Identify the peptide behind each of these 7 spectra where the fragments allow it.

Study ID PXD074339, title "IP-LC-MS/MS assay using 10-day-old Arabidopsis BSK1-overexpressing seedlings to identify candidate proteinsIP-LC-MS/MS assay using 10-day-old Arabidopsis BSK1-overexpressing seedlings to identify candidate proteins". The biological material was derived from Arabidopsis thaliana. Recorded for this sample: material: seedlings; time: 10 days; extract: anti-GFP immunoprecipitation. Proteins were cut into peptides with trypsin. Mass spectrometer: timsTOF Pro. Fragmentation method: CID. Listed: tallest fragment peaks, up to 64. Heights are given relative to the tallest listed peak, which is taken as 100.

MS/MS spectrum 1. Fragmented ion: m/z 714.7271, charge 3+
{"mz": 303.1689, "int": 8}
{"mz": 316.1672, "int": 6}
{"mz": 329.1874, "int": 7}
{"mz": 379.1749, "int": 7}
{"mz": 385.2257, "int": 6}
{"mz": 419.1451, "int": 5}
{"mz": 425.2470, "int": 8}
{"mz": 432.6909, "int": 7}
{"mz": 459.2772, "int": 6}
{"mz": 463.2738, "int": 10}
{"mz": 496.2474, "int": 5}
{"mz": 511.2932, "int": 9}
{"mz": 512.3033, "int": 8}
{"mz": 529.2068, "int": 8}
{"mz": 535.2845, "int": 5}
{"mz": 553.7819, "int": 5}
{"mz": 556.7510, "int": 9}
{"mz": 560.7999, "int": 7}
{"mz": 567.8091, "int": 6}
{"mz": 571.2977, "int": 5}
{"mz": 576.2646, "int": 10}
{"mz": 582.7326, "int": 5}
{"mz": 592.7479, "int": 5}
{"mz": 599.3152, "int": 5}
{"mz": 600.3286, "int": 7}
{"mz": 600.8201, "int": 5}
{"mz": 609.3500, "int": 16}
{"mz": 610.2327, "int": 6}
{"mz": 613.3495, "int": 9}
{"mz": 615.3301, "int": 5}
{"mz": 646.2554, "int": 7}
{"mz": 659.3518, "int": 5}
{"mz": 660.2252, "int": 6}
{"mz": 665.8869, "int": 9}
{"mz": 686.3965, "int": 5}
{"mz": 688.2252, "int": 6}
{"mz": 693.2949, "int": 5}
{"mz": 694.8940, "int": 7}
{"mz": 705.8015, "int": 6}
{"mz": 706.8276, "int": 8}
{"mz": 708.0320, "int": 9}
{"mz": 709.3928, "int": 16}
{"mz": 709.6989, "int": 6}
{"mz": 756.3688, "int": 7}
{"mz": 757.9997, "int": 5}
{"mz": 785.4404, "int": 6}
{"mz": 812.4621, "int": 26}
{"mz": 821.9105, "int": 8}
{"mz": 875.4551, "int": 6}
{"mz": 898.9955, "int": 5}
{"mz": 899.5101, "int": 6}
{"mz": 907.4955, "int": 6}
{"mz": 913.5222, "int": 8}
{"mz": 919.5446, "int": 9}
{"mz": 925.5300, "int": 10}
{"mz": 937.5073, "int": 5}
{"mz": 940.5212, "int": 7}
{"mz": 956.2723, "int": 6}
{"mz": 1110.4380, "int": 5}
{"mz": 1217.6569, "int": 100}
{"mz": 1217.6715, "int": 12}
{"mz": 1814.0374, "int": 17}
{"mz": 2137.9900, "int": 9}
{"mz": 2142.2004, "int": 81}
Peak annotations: 560.7999 is y10++; 1217.6569 is y11; 1814.0374 is y17; 907.4955 is y17++; 329.1874 is b3; 812.4621 is b8; 925.5300 is b9; 463.2738 is b9++; 686.3965 is y6-NH3; 600.3286 is y11-H2O++; 600.8201 is y11-NH3++; 898.9955 is y17-NH3++; 496.2474 is b5-NH3; 419.1451 is internal ESSD
Candidate sequences:
  KAEPSTVVLPSNESSDKLLK, probability 0.60
  another sequence or form, probability 0.40

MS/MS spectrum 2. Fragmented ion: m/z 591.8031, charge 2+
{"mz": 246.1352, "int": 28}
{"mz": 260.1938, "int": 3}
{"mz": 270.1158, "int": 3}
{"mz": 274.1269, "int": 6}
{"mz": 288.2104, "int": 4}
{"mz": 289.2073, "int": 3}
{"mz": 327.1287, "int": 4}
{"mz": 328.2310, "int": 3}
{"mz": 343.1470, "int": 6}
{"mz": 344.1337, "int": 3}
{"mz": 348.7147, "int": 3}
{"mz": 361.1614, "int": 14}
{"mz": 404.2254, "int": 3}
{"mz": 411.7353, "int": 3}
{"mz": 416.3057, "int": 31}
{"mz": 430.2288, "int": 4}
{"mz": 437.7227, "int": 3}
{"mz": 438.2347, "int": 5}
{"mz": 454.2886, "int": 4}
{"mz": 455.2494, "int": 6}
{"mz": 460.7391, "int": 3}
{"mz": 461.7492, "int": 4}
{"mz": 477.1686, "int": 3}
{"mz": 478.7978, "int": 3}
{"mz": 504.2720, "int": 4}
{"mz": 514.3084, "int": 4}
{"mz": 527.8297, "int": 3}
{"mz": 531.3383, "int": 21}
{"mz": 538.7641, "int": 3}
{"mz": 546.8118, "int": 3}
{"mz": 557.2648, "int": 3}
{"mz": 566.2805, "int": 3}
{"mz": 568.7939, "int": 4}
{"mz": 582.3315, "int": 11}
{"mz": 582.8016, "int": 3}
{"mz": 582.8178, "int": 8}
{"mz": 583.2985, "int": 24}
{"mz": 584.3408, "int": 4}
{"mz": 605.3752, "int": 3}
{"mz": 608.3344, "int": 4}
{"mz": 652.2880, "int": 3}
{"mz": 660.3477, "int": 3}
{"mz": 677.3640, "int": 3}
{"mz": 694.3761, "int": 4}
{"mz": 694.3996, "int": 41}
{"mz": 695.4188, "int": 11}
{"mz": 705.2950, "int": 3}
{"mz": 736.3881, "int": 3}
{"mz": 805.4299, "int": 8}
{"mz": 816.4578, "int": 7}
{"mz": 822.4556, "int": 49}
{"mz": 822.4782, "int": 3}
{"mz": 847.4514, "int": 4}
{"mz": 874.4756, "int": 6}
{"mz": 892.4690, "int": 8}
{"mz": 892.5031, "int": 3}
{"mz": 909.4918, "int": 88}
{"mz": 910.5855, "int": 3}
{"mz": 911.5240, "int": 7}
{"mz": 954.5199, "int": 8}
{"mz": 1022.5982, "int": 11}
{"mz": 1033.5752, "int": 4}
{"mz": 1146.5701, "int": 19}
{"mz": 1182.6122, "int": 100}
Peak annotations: 288.2104 is y2; 416.3057 is y3; 531.3383 is y4; 694.3996 is y5; 822.4556 is y6; 411.7353 is y6++; 909.4918 is y7; 455.2494 is y7++; 274.1269 is b2; 361.1614 is b3; 652.2880 is b5; 514.3084 is y4-NH3; 677.3640 is y5-NH3; 805.4299 is y6-NH3; 892.4690 is y7-NH3; 343.1470 is b3-H2O; 246.1352 is a2; 582.8016 is prec-H2O++; 583.2985 is prec-NH3++; 1182.6122 is prec
Candidate sequences:
  C[+57.0215]LSQYDKLR, probability 0.99
Chemical formula: C50H83N15O16S
Mass error: +4.5 ppm
Intensity explained: 69%
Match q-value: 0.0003

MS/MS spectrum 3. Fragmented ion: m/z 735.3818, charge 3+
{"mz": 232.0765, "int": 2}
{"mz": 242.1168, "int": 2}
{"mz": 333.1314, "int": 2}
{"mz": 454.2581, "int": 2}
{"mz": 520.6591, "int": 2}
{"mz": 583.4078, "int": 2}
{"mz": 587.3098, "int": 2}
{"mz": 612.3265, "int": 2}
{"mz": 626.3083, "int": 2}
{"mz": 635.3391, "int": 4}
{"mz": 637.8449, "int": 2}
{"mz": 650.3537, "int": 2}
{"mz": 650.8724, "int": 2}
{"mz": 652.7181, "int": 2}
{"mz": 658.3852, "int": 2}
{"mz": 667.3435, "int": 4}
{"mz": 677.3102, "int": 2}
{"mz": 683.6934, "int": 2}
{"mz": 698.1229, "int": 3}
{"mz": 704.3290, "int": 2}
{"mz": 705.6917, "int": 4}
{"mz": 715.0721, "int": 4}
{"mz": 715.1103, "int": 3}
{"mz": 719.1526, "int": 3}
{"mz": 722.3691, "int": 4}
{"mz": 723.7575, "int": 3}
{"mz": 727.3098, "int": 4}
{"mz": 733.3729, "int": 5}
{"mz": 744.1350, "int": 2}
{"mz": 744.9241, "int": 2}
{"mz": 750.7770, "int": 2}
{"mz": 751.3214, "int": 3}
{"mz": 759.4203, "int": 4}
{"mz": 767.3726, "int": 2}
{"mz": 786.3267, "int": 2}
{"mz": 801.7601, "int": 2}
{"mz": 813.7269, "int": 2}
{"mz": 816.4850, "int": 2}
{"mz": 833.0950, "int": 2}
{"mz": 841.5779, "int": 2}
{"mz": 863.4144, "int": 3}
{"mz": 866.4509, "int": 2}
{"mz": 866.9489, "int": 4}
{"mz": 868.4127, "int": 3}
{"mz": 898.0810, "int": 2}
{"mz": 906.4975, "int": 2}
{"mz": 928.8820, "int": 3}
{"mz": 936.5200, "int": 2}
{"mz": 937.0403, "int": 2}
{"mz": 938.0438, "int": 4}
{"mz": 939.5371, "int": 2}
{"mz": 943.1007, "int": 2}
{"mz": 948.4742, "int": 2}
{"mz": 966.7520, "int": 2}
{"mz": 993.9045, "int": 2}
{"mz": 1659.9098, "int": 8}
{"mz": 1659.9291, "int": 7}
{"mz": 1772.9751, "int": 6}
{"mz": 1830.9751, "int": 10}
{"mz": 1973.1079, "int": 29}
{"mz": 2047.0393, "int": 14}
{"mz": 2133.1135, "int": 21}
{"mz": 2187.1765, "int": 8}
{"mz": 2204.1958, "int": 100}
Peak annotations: 667.3435 is y11++; 1659.9098 is y14; 1772.9751 is y15; 936.5200 is y16++; 1973.1079 is y17; 2133.1135 is y18; 232.0765 is b2; 242.1168 is internal GPS
Candidate sequences:
  AC[+57.0215]TVLLRGPSKDFINEVER, probability 0.90
Chemical formula: C95H158N28O30S
Mass error: -8.3 ppm
Intensity explained: 22%
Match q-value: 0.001

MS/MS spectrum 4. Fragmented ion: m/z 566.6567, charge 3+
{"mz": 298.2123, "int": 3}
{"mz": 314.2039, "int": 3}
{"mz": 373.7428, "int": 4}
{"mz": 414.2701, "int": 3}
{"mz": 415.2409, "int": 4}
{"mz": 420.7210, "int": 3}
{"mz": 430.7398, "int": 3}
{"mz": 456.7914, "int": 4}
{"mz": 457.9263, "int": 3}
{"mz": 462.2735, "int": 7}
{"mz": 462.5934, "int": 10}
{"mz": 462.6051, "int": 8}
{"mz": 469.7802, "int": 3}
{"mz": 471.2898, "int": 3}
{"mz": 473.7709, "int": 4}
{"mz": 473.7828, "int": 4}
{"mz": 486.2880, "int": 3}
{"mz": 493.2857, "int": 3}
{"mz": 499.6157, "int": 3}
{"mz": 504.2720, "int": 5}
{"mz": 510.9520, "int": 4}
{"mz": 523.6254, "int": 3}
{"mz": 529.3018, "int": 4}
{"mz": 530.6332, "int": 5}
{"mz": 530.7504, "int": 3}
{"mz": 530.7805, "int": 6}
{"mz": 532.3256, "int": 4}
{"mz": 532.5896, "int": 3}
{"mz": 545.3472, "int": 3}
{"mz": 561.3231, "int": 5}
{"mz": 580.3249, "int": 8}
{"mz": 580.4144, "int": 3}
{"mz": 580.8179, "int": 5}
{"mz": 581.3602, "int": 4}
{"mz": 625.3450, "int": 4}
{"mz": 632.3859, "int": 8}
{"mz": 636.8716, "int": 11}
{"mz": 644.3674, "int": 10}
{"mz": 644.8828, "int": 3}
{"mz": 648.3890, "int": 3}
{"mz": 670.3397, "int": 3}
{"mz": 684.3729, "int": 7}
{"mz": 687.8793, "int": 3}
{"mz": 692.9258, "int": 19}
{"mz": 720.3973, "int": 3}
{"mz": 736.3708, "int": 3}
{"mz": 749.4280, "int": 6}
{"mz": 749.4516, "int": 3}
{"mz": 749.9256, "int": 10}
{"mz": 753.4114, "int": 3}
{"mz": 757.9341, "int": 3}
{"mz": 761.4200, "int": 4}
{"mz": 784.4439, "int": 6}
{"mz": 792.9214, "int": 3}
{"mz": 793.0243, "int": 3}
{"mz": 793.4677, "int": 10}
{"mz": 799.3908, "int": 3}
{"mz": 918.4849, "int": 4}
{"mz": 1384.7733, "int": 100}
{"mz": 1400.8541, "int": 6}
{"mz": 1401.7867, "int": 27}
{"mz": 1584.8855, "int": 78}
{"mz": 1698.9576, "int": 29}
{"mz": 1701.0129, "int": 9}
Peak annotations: 545.3472 is y4; 632.3859 is y5; 761.4200 is y6; 580.3249 is y9++; 644.3674 is y10++; 1384.7733 is y11; 749.4280 is y12++; 1584.8855 is y13; 314.2039 is b3; 415.2409 is y3-NH3; 684.3729 is y11-NH3++; 784.4439 is y13-NH3++; 625.3450 is b11-NH3++; 753.4114 is b13-H2O++; 749.9256 is y12++ isotope
Candidate sequences:
  LSLPQRLEESLEKR, probability 0.90
Chemical formula: C73H128N22O24
Mass error: +0.6 ppm
Intensity explained: 48%
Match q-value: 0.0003

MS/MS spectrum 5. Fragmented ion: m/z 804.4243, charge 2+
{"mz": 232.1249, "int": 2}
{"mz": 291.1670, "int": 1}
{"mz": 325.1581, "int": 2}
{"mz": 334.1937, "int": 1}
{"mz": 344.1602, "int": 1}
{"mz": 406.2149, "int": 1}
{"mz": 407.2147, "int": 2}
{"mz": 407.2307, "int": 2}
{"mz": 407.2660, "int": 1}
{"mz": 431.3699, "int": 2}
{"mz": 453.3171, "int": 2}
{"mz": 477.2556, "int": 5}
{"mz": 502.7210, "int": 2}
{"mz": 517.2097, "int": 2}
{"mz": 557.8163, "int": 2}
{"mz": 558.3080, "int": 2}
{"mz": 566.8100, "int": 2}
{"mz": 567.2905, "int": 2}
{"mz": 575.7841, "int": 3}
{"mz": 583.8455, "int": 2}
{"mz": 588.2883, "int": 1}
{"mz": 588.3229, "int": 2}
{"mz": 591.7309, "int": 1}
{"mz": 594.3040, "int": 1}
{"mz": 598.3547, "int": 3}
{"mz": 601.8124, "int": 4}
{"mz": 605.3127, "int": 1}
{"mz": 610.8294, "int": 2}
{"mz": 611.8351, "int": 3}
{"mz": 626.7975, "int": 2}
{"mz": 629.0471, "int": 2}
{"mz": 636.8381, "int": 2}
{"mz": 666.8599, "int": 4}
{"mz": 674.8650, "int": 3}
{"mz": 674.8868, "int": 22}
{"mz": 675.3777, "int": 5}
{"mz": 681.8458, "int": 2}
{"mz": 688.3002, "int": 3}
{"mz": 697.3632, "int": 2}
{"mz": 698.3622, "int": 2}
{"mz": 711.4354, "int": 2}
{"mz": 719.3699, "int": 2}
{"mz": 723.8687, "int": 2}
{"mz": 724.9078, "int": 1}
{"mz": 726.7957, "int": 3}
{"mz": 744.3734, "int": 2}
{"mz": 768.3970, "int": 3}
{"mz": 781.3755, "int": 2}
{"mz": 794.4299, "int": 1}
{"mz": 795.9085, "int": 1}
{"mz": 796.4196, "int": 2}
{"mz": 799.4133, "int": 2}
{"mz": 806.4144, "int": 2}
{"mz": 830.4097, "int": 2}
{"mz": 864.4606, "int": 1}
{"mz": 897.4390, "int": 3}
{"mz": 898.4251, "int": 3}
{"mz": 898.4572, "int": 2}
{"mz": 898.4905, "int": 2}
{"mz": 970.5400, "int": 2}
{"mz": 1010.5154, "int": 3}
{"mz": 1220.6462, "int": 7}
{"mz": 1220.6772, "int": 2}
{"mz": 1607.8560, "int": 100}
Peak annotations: 406.2149 is y3; 477.2556 is y4; 605.3127 is y5; 897.4390 is y7; 1010.5154 is y8; 1220.6462 is y10; 610.8294 is y10++; 674.8650 is y11++; 598.3547 is b5; 711.4354 is b6; 601.8124 is b10++; 681.8458 is b11++; 588.2883 is y5-NH3; 795.9085 is prec-NH3++
Candidate sequences:
  C[+57.0215]VKPLLEYQAC[+57.0215]VK, probability 0.90
Chemical formula: C71H118N18O20S2
Mass error: +8.0 ppm
Intensity explained: 15%
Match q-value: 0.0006

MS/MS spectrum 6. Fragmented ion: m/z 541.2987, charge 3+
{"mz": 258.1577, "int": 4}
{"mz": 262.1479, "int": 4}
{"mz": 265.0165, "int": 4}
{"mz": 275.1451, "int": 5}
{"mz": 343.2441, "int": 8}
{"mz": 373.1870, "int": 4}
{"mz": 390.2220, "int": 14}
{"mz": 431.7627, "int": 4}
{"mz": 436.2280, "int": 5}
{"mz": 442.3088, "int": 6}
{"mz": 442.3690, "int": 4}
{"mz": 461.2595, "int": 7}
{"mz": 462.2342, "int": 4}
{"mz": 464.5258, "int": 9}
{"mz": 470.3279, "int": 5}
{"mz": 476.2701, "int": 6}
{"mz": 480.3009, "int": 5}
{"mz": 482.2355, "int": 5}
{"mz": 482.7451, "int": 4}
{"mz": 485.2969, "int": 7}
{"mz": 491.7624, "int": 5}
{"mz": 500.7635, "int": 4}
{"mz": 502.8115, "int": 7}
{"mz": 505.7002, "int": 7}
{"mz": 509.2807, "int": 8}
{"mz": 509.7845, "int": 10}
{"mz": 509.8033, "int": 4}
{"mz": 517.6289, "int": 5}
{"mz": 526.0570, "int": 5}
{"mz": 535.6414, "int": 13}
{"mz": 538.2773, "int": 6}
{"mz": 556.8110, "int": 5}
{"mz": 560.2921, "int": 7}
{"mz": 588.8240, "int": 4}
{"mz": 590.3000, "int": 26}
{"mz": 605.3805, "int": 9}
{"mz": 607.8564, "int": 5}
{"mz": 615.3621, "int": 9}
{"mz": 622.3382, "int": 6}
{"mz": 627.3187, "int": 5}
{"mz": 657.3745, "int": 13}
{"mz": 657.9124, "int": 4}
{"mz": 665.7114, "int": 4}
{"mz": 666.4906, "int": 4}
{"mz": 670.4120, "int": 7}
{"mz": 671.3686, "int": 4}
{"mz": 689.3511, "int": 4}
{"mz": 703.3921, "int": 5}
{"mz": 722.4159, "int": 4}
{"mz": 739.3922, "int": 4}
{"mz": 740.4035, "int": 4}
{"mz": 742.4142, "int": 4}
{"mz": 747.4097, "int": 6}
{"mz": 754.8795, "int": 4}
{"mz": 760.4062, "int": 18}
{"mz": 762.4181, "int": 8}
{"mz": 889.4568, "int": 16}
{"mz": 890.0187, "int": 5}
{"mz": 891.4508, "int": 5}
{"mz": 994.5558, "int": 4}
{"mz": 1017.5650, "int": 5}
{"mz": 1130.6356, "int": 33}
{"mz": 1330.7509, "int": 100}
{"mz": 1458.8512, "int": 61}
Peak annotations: 461.2595 is y4; 590.3000 is y5; 703.3921 is y6; 760.4062 is y7; 889.4568 is y8; 509.2807 is y9++; 1130.6356 is y10; 615.3621 is y11++; 1330.7509 is y12; 1458.8512 is y13; 605.3805 is b5; 431.7627 is b7++; 373.1870 is y3-NH3; 436.2280 is y8-H2O++; 500.7635 is y9-NH3++; 556.8110 is y10-H2O++; 275.1451 is b2-NH3; 607.8564 is b11-H2O++; 442.3088 is internal KTVI
Candidate sequences:
  YKTVIKEGLEASQR, probability 0.90
Chemical formula: C71H120N20O23
Mass error: -5.7 ppm
Intensity explained: 56%
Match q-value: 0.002

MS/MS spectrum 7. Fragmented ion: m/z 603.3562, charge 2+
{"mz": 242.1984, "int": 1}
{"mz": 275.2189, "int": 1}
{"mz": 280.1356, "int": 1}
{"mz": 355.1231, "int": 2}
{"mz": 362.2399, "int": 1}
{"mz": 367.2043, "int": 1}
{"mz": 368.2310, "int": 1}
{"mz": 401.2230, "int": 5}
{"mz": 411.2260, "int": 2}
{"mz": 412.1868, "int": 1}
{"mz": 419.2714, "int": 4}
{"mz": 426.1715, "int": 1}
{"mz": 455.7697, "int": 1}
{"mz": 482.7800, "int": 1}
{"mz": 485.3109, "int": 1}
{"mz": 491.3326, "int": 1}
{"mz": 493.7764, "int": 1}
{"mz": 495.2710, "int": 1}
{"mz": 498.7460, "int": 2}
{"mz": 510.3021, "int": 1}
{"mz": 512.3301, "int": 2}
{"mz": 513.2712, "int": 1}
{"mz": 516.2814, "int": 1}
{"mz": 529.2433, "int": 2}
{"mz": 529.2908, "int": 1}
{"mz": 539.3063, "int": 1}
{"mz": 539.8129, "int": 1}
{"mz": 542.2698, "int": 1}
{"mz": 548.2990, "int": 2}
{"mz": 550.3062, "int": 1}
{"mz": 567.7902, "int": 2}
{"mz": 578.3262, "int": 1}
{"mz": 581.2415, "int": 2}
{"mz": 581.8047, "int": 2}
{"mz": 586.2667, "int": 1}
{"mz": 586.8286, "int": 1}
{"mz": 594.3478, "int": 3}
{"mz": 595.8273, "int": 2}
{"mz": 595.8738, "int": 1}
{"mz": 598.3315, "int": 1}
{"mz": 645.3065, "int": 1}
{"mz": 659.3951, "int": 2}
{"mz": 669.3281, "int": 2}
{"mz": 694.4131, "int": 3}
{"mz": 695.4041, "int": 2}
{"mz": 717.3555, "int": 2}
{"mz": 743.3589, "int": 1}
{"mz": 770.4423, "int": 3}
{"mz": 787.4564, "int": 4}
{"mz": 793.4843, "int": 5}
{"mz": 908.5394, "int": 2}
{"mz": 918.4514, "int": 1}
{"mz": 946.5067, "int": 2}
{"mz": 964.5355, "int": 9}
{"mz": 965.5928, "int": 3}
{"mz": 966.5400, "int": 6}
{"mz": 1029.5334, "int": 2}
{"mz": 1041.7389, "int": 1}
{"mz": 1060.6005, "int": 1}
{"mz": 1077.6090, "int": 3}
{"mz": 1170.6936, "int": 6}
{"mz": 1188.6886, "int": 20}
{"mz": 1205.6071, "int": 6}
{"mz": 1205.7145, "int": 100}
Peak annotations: 362.2399 is y3; 419.2714 is y4; 964.5355 is y9; 1077.6090 is y10; 539.3063 is y10++; 512.3301 is b5; 659.3951 is b6; 787.4564 is b7; 946.5067 is y9-H2O; 1060.6005 is y10-NH3; 594.3478 is prec-H2O++; 1205.7145 is prec
Candidate sequences:
  KLGNVFQGSKK, probability 0.90
Chemical formula: C54H92N16O15
Mass error: +4.2 ppm
Intensity explained: 53%
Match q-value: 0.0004